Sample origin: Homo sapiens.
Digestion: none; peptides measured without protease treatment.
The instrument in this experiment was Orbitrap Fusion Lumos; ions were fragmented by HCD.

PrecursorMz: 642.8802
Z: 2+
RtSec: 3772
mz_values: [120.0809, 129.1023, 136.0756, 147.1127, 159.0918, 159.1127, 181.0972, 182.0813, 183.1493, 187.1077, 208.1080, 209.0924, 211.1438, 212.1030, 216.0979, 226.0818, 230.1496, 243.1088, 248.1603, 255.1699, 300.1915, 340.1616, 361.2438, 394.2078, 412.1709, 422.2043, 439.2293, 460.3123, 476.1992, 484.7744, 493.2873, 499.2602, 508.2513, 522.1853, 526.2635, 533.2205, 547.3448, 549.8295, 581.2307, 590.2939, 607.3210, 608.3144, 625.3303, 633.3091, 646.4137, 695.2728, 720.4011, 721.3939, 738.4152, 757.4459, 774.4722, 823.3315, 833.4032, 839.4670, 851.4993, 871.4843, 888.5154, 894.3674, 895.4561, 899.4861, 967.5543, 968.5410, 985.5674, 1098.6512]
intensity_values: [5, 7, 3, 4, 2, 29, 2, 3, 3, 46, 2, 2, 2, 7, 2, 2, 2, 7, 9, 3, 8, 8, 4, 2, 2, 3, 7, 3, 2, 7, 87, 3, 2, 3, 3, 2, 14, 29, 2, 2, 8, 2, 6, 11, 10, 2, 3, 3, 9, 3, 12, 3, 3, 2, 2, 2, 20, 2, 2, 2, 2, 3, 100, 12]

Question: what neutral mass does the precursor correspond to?
The m/z less the proton mass (1.00728), all multiplied by 2, is 1283.746 Da.

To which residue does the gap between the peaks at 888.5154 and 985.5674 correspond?
Here the gap is 97.0520, a match for proline (P) with its residue mass of 97.0528.

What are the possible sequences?
1) SVLPNQVSVITK (0.99)

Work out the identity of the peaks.
129.1023 y1-H2O; 147.1127 y1; 159.1127 a2; 183.1493 int. LP-CO; 187.1077 b2; 211.1438 int. LP; 212.1030 int. PN; 230.1496 y2-H2O; 243.1088 int. NQ; 248.1603 y2; 300.1915 b3; 340.1616 int. PNQ; 361.2438 y3; 439.2293 int. PNQV; 460.3123 y4; 484.7744 y9-NH3++; 493.2873 y9++; 526.2635 int. PNQVS; 547.3448 y5; 549.8295 y10++; 625.3303 int. PNQVSV; 646.4137 y6; 720.4011 b7-H2O; 721.3939 b7-NH3; 738.4152 b7; 757.4459 y7-NH3; 774.4722 y7; 871.4843 y8-NH3; 888.5154 y8; 967.5543 y9-H2O; 968.5410 y9-NH3; 985.5674 y9; 1098.6512 y10

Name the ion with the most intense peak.
The annotation at m/z 985.5674 is y9, which stands for the last 9 residues (PNQVSVITK), charge 1+.

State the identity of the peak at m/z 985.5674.
That peak, m/z 985.5674, is y9: the last 9 residues (PNQVSVITK), charge 1+.